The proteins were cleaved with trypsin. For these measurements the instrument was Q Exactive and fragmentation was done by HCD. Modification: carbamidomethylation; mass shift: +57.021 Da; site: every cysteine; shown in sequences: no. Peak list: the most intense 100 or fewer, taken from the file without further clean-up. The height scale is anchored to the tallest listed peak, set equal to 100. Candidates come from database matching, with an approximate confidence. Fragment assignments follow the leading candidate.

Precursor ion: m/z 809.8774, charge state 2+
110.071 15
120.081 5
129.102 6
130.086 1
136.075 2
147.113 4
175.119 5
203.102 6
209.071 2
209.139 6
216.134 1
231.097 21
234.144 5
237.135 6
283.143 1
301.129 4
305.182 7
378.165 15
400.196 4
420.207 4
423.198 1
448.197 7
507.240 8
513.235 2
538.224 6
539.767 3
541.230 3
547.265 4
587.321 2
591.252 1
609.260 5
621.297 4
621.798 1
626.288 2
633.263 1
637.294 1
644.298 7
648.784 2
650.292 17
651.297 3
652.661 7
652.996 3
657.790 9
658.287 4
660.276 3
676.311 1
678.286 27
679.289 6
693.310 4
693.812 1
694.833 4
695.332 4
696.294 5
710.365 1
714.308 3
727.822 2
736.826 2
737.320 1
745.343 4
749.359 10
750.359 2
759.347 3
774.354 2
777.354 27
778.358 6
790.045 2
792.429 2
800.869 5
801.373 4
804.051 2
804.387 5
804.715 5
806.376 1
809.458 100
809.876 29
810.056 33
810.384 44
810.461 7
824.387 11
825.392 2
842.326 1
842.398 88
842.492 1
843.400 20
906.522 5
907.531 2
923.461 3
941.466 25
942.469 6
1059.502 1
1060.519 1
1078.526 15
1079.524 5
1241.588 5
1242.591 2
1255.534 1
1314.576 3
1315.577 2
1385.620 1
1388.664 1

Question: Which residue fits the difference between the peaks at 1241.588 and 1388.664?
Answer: The step is 147.076; phenylalanine (F) has residue mass 147.068 and matches it.

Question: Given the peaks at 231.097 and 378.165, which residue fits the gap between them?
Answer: The residue matching the gap of 147.068 is phenylalanine (F), residue mass 147.068.

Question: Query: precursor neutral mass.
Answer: 1617.740 Da, obtained as 2 × (m/z − 1.00728).

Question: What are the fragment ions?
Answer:
147.11 → y1
234.14 → y2
305.18 → y3
420.21 → y4
507.24 → y5
644.30 → y6
745.34 → y7
842.40 → y8
941.47 → y9
1078.53 → y10
539.77 → y10^2
1241.59 → y11
621.30 → y11^2
1388.66 → y12
694.83 → y12^2
759.35 → y13^2
231.10 → b2
378.17 → b3
541.23 → b4
678.29 → b5
777.35 → b6
1314.58 → b11
657.79 → b11^2
1385.62 → b12
693.31 → b12^2
736.83 → b13^2
129.10 → y1-H2O
130.09 → y1-NH3
216.13 → y2-H2O
626.29 → y6-H2O
824.39 → y8-H2O
923.46 → y9-H2O
1060.52 → y10-H2O
660.28 → b5-H2O
648.78 → b11-H2O^2
727.82 → b13-H2O^2
203.10 → a2
513.24 → a4
650.29 → a5
749.36 → a6
800.87 → precursor-H2O^2
809.88 → precursor^2
209.14 → int(HV-CO)
237.14 → int(HV)
301.13 → int(YH)
400.20 → int(YHV)
423.20 → int(PTHS)
448.20 → int(FYH)
538.22 → int(PTHSD)
547.27 → int(FYHV)
609.26 → int(PTHSDA)
110.07 → imm. H
120.08 → imm. F
136.08 → imm. Y
621.80 → y11^2 13C
651.30 → a5 13C
658.29 → b11^2 13C
679.29 → b5 13C
693.81 → b12^2 13C
695.33 → y12^2 13C
737.32 → b13^2 13C
750.36 → a6 13C
778.36 → b6 13C
801.37 → precursor-H2O^2 13C
810.38 → precursor^2 13C
825.39 → y8-H2O 13C
843.40 → y8 13C
942.47 → y9 13C
1079.52 → y10 13C
1242.59 → y11 13C
1315.58 → b11 13C

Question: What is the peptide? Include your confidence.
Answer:
- TEFYHVPTHSDASK 99%

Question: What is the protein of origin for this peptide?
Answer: PDZ and LIM domain protein 5 (PDLIM5, Q96HC4), residues 248 to 261.

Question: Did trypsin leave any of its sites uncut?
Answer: Missed sites: 0.

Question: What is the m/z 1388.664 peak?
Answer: The ion y12 accounts for m/z 1388.664: the last 12 residues (FYHVPTHSDASK), charge 1+.